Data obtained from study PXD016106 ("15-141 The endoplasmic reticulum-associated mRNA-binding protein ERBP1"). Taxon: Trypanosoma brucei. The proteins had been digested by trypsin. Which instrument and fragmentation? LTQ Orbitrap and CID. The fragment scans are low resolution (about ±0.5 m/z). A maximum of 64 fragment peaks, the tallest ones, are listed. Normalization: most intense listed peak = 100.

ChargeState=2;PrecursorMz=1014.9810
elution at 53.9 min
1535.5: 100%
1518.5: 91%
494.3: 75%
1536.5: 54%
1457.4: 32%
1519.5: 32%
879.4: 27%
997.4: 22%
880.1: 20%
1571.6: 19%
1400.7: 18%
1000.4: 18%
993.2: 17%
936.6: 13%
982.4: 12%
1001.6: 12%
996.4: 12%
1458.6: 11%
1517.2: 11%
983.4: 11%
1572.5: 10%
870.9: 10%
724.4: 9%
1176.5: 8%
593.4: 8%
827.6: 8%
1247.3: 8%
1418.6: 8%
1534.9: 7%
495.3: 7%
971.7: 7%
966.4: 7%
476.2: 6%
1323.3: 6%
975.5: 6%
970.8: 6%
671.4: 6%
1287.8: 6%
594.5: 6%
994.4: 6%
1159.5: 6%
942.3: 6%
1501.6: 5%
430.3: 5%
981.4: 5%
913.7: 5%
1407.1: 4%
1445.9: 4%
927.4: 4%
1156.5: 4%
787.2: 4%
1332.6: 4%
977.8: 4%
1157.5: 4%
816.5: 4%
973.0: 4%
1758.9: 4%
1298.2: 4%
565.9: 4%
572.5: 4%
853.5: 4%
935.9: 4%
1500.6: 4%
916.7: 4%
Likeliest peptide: SAIWNGPM(ox)GVFEMVPYSK
Certainty: confident
Next best: none
PTMs: oxidation on M8 | Monoisotopic mass: 2027.9485 Da | Precursor error: -0.5 ppm | Bond coverage: 12 of 17 | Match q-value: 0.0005 | Precursor neutral mass: 2027.947 Da | Stretches of unproven order: P7-M8, G9-V10, P15-K18
Annotation:
- 494.3: y4
- 593.4: y5
- 724.4: y6
- 853.5: y7
- 1000.4: y8
- 1156.5: y10
- 1400.7: y12
- 1457.4: y13
- 1571.6: y14
- 879.4: y15(2+)
- 935.9: y16(2+)
- 971.7: y17(2+)
- 1176.5: b11
- 1535.5: b14
- 476.2: y4-H2O
- 982.4: y8-H2O
- 1159.5: b11-NH3
- 1418.6: b13-H2O
- 1518.5: b14-NH3
- 430.3: a4
- 495.3: y4 13C
- 1001.6: y8 13C
- 1458.6: y13 13C
- 1519.5: b14-NH3 13C
- 1536.5: b14 13C
- 1572.5: y14 13C